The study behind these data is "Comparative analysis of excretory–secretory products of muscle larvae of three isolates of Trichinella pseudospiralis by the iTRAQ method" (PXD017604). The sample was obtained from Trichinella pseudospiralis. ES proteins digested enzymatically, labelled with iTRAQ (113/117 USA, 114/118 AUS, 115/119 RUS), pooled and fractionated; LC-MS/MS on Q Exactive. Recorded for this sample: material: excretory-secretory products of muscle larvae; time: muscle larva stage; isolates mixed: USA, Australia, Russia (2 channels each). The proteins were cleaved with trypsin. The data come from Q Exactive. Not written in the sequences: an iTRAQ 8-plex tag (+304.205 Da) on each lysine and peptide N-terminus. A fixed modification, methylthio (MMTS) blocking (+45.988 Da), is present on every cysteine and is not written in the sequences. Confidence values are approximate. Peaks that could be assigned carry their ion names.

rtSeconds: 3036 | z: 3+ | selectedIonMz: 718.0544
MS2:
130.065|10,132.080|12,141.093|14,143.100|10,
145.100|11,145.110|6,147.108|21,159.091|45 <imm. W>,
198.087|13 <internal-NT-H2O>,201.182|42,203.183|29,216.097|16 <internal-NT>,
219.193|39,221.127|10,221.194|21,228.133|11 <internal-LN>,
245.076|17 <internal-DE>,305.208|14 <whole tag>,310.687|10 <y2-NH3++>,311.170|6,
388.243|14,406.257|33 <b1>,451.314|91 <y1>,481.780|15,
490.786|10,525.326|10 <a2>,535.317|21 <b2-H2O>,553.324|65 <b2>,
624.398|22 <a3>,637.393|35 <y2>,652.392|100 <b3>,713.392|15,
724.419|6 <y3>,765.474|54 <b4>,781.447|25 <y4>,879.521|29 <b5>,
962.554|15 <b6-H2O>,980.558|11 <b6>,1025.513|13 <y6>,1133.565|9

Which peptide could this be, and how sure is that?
{"TFVLNTFDEGSWK": "99%"}

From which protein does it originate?
Galectin (GAL-1, A0A0V1KBC1), residues 117 to 129; number of other genes with the same peptide: 1.

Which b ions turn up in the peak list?
b1, b2, b3, b4, b5 and b6.

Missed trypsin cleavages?
It has none.

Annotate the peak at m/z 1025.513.
m/z 1025.513 is y6: the last 6 residues (DEGSWK), charge 1+.